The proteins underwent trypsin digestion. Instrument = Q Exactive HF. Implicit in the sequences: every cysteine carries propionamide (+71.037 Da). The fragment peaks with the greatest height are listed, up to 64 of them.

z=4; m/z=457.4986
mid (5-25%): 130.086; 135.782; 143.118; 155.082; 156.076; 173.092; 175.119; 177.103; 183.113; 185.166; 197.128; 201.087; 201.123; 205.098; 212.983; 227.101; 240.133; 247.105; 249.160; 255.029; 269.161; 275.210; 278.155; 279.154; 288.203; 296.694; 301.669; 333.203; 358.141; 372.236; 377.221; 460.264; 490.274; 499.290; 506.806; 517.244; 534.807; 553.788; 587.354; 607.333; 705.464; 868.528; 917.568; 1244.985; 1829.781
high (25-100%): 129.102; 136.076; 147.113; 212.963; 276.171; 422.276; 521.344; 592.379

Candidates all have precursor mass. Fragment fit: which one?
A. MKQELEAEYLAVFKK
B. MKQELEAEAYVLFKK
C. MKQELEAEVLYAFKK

Answer A: MKQELEAEYLAVFKK.

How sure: 99%
Fragment assignments: 129.10: y1-H2O, 130.09: y1-NH3, 136.08: Y immonium, 147.11: y1, 275.21: y2, 296.69: y5++, 422.28: y3, 499.29: y8++, 517.24: b4, 521.34: y4, 534.81: y9++, 592.38: y5, 705.46: y6, 868.53: y7